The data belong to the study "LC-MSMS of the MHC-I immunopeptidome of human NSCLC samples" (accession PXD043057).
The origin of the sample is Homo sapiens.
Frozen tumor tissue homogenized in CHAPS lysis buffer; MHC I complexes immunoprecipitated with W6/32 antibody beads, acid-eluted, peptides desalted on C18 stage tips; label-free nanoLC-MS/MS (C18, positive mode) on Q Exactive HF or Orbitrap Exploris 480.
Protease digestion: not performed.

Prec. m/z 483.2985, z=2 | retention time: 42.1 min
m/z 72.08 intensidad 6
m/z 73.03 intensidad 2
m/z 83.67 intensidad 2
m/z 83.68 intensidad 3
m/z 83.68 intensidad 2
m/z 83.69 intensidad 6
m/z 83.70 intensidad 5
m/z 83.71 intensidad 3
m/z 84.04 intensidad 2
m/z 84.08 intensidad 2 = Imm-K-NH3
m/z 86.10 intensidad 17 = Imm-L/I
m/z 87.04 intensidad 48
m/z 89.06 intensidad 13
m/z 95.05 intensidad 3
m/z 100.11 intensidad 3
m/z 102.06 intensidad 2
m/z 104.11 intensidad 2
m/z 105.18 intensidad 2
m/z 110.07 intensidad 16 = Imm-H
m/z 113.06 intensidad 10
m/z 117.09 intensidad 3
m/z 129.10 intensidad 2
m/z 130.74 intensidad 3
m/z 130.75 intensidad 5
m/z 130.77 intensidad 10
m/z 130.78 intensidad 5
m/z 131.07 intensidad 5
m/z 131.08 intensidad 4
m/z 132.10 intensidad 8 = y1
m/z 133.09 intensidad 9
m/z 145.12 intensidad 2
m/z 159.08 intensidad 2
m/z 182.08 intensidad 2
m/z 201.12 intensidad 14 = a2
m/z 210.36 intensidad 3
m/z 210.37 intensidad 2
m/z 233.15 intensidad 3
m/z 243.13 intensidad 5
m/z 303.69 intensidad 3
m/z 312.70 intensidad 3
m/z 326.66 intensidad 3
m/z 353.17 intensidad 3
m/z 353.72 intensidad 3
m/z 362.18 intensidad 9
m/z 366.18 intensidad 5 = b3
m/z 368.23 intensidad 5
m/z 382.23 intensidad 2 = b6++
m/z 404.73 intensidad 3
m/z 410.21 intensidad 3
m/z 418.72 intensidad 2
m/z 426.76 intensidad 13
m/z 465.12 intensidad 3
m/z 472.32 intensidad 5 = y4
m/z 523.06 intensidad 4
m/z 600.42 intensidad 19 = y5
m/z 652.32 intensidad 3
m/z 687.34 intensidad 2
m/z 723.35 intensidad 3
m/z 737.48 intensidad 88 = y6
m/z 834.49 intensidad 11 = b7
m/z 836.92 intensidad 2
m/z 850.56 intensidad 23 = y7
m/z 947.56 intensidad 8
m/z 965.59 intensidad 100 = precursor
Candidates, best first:
1. DIHKRIAL: 99%
Modifications: none | Elemental formula: C43H76N14O11 | Calculated mass: 964.5818 Da | Mass error: +0.7 ppm | Share of listed intensity explained: 55% | Backbone bonds with an ion: 6 of 7 | Measured neutral mass: 964.582 Da